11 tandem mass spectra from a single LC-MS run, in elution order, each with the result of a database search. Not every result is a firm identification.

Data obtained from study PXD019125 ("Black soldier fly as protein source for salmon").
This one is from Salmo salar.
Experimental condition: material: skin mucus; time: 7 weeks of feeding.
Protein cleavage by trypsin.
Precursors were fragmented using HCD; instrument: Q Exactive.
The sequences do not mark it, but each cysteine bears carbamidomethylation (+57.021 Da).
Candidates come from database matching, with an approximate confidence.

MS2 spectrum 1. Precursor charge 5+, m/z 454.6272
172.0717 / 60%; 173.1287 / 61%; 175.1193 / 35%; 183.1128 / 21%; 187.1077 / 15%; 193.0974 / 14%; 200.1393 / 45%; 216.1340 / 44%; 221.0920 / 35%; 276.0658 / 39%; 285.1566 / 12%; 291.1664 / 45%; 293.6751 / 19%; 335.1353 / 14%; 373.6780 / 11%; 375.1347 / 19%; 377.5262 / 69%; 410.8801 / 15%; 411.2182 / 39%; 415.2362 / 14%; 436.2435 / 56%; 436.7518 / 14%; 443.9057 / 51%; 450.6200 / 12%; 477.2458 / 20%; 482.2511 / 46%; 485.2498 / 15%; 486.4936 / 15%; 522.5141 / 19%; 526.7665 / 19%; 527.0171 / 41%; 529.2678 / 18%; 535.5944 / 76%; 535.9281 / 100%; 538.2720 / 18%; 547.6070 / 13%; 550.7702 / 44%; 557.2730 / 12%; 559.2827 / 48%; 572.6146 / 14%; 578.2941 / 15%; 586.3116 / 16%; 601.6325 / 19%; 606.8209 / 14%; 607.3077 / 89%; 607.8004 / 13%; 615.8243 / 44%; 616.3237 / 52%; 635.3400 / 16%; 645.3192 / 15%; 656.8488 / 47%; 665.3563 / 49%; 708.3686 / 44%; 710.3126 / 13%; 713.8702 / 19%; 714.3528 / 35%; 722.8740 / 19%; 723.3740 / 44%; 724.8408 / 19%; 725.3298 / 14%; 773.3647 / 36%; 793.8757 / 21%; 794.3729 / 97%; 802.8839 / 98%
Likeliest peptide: YGNISKCDVIMDRETGRPR with an M+2 precursor
Confidence: confident, 99%
Not ruled out: none close
Intensity explained: 70%; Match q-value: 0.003; Observed mass: 2268.100 Da (M+2 peak)
Fragment annotation: 172.0717 = GN internal, 175.1193 = y_1, 193.0974 = a_2, 216.1340 = SK internal, 221.0920 = b_2, 276.0658 = CD internal, 285.1566 = y_5-NH3++, 291.1664 = y_7+++, 293.6751 = y_5++, 335.1353 = b_3, 375.1347 = CDV internal, 410.8801 = y_10+++, 411.2182 = y_10+++ M+1, 436.2435 = y_7++, 443.9057 = y_11+++, 450.6200 = precursor-H2O^5, 482.2511 = y_12+++, 485.2498 = y_8-NH3++, 535.5944 = y_13+++, 535.9281 = y_13+++ M+1, 550.7702 = y_9-NH3++, 559.2827 = y_9++, 578.2941 = y_14+++, 606.8209 = y_10-H2O++, 607.3077 = y_15+++, 615.8243 = y_10++, 616.3237 = y_10++ M+1, 656.8488 = y_11-NH3++, 665.3563 = y_11++, 713.8702 = y_12-H2O++, 714.3528 = y_12-NH3++, 722.8740 = y_12++, 723.3740 = y_12++ M+1, 793.8757 = y_13-H2O++, 794.3729 = y_13-NH3++, 802.8839 = y_13++

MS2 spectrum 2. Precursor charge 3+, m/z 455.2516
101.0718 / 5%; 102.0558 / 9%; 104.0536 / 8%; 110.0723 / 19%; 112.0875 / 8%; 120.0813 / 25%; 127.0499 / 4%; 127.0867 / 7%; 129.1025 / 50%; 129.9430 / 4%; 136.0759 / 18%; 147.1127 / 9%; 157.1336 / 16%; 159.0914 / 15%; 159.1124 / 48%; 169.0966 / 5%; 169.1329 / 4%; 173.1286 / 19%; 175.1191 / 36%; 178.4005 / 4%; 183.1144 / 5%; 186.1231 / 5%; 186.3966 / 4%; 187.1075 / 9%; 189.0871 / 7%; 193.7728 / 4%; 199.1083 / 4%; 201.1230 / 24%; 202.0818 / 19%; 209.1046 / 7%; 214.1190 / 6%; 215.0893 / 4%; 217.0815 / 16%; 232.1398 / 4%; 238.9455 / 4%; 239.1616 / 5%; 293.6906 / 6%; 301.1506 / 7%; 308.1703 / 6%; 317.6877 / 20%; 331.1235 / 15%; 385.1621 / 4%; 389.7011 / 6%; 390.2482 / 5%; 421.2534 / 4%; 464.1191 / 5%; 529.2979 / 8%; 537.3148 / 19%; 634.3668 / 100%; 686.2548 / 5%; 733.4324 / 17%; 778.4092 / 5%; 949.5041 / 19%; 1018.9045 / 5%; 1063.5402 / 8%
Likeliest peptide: ISVNSEVPFSKR with an M+1 precursor
Confidence: confident, 99%
Not ruled out: none close
Intensity explained: 64%; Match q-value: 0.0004; Observed mass: 1362.733 Da (M+1 peak)
Fragment annotation: 102.0558 = Imm-E, 112.0875 = Imm-R-NH3, 120.0813 = Imm-F, 159.1124 = SV-CO internal, 169.0966 = SV-H2O internal, 173.1286 = a_2, 175.1191 = y_1, 183.1144 = b_2-H2O, 186.1231 = VN-CO internal, 187.1075 = SV internal, 189.0871 = SE-CO internal, 201.1230 = b_2, 202.0818 = NS internal, 214.1190 = VN internal, 217.0815 = SE internal, 301.1506 = SVN internal, 317.6877 = y_5++, 331.1235 = NSE internal, 390.2482 = y_3, 537.3148 = y_4, 634.3668 = y_5, 733.4324 = y_6, 949.5041 = y_8, 1063.5402 = y_9

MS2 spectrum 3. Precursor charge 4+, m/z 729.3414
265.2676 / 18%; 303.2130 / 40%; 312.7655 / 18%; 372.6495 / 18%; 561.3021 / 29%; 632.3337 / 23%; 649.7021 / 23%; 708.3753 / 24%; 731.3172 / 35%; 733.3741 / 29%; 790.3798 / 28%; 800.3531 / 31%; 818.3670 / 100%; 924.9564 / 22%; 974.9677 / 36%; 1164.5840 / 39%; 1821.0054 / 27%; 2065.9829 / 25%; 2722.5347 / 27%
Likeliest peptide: RAETGSESFTMGMNHLSDKTTAEVTGR with an M+1 precursor
Confidence: tentative, 60%
Not ruled out: none close
Observed mass: 2913.336 Da (M+1 peak)
Fragment annotation: 561.3021 = y_5, 632.3337 = y_6, 733.3741 = y_7, 800.3531 = b_8-H2O, 818.3670 = b_8, 974.9677 = y_18++, 1164.5840 = y_11

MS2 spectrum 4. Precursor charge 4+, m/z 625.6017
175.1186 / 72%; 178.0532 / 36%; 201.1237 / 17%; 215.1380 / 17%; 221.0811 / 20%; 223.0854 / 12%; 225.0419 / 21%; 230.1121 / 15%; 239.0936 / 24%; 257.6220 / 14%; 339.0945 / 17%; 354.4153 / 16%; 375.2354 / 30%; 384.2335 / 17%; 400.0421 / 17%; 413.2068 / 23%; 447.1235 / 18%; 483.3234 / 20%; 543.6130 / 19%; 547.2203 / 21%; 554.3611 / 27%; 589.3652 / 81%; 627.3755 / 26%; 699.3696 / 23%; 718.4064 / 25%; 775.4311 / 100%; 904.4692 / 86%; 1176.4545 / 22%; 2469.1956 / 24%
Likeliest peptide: KIAVAAASKPSVEITQEGETLSIR with an M+1 precursor
Confidence: fairly confident, 90%
Not ruled out: none close
Intensity explained: 57%; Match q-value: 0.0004; Observed mass: 2498.378 Da (M+1 peak)
Fragment annotation: 175.1186 = y_1, 201.1237 = LS internal, 215.1380 = IT internal, 230.1121 = TQ internal, 375.2354 = y_3, 483.3234 = b_5, 554.3611 = b_6, 589.3652 = y_5, 718.4064 = y_6, 775.4311 = y_7, 904.4692 = y_8

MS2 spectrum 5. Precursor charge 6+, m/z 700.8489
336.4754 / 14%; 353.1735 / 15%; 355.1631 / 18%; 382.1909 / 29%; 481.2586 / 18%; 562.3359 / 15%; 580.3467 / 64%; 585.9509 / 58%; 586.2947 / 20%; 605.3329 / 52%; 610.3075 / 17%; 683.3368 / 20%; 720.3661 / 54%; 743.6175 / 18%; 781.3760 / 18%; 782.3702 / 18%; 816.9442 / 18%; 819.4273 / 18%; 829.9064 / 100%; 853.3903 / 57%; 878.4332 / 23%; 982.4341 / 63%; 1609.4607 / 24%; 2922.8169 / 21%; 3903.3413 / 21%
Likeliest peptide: LHMVEDGAEPQELTEALGPKPSIPPGTPDDEKVDTSNRK with an M+2 precursor
Confidence: fairly confident, 85%
Not ruled out: none close
Intensity explained: 66%; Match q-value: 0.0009; Protein match: Macrophage-capping protein (LOC106598932, A0A1S3QZ97); Observed mass: 4199.050 Da (M+2 peak)
Fragment annotation: 355.1631 = EPQ internal, 382.1909 = b_3, 481.2586 = b_4, 585.9509 = y_16+++, 605.3329 = y_5, 610.3075 = b_5, 720.3661 = y_6, 781.3760 = y_14++, 819.4273 = y_7, 829.9064 = y_15++, 853.3903 = b_8, 878.4332 = y_16++, 982.4341 = b_9

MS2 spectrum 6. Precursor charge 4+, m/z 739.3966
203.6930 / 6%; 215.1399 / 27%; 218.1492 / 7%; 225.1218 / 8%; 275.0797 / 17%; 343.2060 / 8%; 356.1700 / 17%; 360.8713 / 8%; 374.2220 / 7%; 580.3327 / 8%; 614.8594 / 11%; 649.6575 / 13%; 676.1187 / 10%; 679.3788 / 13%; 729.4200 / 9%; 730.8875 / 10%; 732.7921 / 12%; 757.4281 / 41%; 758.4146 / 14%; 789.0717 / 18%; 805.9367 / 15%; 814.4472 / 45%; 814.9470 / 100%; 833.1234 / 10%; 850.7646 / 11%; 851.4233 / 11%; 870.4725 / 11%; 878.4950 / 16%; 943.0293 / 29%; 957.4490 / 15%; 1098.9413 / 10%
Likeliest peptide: FAHTNSGELLQKNGVEGEGIILFRPAR with an M+1 precursor
Confidence: fairly confident, 90%
Not ruled out: none close
Intensity explained: 54%; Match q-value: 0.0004; Protein match: Protein disulfide-isomerase (pdia3, D0QEL0); Observed mass: 2953.557 Da (M+1 peak)
Fragment annotation: 343.2060 = y_3, 356.1700 = b_3, 614.8594 = y_11++, 679.3788 = y_12++, 757.4281 = y_14++, 805.9367 = y_15-NH3++, 814.4472 = y_15++, 814.9470 = y_15++ M+1, 833.1234 = y_23+++, 878.4950 = y_16++, 957.4490 = b_9

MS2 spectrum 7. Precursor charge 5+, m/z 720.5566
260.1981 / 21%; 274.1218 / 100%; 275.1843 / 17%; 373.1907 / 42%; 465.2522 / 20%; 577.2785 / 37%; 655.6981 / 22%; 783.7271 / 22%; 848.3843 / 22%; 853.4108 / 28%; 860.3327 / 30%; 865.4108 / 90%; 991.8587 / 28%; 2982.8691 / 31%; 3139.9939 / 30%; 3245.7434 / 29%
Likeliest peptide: CLVEDAGDVAFIKHTIVPESTDGNGPDWAKDLK with an M+1 precursor
Confidence: tentative, 60%
Not ruled out: none close
Observed mass: 3597.747 Da (M+1 peak)
Fragment annotation: 260.1981 = y_2, 274.1218 = b_2, 373.1907 = b_3, 577.2785 = y_16+++, 860.3327 = b_8, 865.4108 = y_16++

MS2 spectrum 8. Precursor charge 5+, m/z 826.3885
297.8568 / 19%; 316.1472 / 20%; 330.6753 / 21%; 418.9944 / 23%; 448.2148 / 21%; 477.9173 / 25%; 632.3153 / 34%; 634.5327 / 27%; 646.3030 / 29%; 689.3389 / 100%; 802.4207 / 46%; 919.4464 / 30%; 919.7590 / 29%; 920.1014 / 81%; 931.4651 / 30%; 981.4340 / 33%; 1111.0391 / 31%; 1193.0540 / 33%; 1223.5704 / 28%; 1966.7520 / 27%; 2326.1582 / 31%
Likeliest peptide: YAVWFGGSMLASTPEFYQVCHTKKDYEEIGPSICR with an M+1 precursor
Confidence: tentative, 60%
Not ruled out: none close
Observed mass: 4126.906 Da (M+1 peak)
Fragment annotation: 632.3153 = y_5, 689.3389 = y_6, 802.4207 = y_7, 931.4651 = y_8, 981.4340 = b_9-H2O, 1223.5704 = y_10

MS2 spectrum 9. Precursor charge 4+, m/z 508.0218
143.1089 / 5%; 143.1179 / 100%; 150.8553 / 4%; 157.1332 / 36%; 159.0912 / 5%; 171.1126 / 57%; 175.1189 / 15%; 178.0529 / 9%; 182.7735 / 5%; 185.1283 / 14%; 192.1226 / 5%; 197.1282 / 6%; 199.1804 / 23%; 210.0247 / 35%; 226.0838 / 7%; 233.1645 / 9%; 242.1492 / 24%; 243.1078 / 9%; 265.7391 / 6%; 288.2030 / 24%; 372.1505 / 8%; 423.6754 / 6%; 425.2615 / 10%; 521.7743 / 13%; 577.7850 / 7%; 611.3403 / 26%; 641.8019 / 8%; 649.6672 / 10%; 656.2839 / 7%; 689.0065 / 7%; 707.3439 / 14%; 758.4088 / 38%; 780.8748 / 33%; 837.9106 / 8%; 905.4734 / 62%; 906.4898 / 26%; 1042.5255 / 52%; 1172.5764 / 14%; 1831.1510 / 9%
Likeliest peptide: GLALIFNQEHFFWHLR with an M+1 precursor
Confidence: confident, 99%
Not ruled out: none close
Intensity explained: 65%; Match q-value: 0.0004; Observed mass: 2028.058 Da (M+1 peak)
Fragment annotation: 143.1179 = a_2, 157.1332 = LA-CO internal, 159.0912 = Imm-W, 171.1126 = b_2, 175.1189 = y_1, 185.1283 = LA internal, 242.1492 = b_3, 243.1078 = NQ internal, 288.2030 = y_2, 372.1505 = NQE internal, 425.2615 = y_3, 521.7743 = y_7++, 577.7850 = y_8-NH3++, 611.3403 = y_4, 707.3439 = y_10++, 758.4088 = y_5, 780.8748 = y_11++, 905.4734 = y_6

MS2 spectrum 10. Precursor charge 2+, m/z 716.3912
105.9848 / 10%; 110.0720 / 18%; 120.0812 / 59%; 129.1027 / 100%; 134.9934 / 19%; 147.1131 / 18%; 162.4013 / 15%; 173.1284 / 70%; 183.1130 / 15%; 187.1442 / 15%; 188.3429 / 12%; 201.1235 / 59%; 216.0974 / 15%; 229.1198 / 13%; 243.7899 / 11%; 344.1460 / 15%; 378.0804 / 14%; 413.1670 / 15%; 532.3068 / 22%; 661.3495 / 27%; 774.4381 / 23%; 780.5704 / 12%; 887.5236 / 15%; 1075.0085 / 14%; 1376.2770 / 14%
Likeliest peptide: ISLDDLIEGSQLK with an M+1 precursor
Confidence: confident, 99%
Not ruled out: none close
Intensity explained: 63%; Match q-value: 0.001; Protein match: Uncharacterized protein (LOC106564722, A0A1S3L6B1); Observed mass: 1430.768 Da (M+1 peak)
Fragment annotation: 129.1027 = y_1-H2O, 147.1131 = y_1, 173.1284 = a_2, 183.1130 = b_2-H2O, 201.1235 = b_2, 216.0974 = SQ internal, 229.1198 = LD internal, 344.1460 = LDD internal, 532.3068 = y_5, 661.3495 = y_6, 774.4381 = y_7, 887.5236 = y_8

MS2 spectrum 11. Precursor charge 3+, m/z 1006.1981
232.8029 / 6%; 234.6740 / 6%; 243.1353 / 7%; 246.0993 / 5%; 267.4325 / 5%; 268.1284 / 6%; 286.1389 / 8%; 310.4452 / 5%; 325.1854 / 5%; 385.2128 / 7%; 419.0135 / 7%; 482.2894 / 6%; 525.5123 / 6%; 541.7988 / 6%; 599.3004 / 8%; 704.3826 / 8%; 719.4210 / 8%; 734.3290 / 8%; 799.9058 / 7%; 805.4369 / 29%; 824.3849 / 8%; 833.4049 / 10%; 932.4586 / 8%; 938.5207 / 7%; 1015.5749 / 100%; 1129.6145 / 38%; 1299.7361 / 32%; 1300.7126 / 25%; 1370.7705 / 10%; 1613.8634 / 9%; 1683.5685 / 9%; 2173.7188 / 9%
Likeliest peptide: AYADALEVVPSTLAENAGLNPISTVTELR with an M+2 precursor
Confidence: fairly confident, 90%
Not ruled out: none close
Intensity explained: 67%; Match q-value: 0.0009; Observed mass: 3015.572 Da (M+2 peak)
Fragment annotation: 243.1353 = LE internal, 268.1284 = PST-H2O internal, 286.1389 = PST internal, 325.1854 = LNP internal, 599.3004 = PSTLAE internal, 734.3290 = b_7, 805.4369 = y_7, 833.4049 = b_8, 932.4586 = b_9, 1015.5749 = y_9, 1129.6145 = y_10, 1299.7361 = y_12, 1370.7705 = y_13, 1613.8634 = y_15